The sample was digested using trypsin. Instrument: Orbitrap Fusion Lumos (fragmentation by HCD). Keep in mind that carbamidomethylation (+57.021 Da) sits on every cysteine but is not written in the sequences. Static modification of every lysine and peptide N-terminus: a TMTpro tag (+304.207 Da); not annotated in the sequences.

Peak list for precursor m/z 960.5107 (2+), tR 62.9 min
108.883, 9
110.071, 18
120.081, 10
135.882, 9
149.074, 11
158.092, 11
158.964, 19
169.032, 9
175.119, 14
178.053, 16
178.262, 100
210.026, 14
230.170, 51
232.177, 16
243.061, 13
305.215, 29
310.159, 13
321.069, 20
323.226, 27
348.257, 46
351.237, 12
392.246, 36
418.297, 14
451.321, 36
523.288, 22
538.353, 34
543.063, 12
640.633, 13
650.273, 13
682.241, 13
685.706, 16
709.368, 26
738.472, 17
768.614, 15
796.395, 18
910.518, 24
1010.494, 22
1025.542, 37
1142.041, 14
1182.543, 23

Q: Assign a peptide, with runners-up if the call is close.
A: SMWSVN(deam)GDSISK
How sure: very high, 99%

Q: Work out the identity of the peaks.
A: 305.215 is whole tag, 392.246 is b1, 451.321 is y1, 523.288 is b2, 538.353 is y2, 709.368 is b3, 738.472 is y4, 796.395 is b4, 910.518 is y6, 1010.494 is b6, 1025.542 is y7, 1182.543 is b8

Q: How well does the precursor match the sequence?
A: The error is +5.9 ppm, given a calculated m/z of 960.5051.

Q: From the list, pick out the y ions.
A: y1, y2, y4, y6 and y7.

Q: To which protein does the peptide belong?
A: Synaptojanin-1 (Synj1, Q8CHC4), residues 427 to 438.

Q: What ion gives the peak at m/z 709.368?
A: m/z 709.368 is due to b3, that is, the first 3 residues (SMW), charge 1+.